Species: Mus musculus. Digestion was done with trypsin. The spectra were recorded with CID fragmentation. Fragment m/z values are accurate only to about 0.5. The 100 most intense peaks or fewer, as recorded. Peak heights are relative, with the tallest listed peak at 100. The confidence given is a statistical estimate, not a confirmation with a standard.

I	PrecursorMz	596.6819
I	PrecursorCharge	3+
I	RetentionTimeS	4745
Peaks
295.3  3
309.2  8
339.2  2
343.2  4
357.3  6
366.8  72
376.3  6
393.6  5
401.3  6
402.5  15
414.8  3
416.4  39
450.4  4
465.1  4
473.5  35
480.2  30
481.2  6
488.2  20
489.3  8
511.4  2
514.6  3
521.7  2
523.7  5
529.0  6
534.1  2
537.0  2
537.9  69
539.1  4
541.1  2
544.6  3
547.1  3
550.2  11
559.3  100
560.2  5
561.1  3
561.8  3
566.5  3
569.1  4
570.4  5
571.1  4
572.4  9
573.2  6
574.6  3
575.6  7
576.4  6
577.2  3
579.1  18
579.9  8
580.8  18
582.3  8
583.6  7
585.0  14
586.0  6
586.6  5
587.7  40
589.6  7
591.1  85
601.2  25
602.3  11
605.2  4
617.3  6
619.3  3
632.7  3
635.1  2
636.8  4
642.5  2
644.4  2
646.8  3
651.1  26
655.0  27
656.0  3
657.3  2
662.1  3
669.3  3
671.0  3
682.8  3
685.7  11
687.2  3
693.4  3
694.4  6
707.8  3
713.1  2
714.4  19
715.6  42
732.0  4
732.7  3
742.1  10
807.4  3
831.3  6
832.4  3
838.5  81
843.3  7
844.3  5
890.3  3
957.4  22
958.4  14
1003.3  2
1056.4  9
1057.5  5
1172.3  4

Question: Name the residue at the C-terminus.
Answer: Arginine, symbol R.

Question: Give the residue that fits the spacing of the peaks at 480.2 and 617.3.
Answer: The match is histidine (H): gap 137.1, residue mass 137.1.

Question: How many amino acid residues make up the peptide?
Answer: The peptide is 13 residues long.

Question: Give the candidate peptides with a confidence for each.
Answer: [TMT6plex]-IHHDVNELLSLLR (99%)

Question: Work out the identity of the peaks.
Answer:
| m/z | ion |
|---|---|
| 366.8 | b4(2+) |
| 537.9 | b7(2+) |
| 416.4 | b5(2+) |
| 473.5 | b6(2+) |
| 480.2 | b2 |
| 655.0 | y11(2+) |
| 651.1 | b9(2+) |
| 601.2 | y5 |
| 957.4 | y8 |
| 488.2 | y4 |
| 714.4 | y6 |
| 958.4 | y8 13C |
| 685.7 | b10-H2O(2+) or b10-NH3(2+) |
| 602.3 | y5 13C |
| 742.1 | b11-H2O(2+) |
| 1056.4 | b7-H2O or y9 |
| 489.3 | y4 13C |
| 831.3 | b5 |
| 481.2 | b2 13C |
| 617.3 | b3 |
| 343.2 | b1 |
| 832.4 | b5 13C |

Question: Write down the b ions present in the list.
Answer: b1, b2, b3, b4, b5, b6, b7 and b9.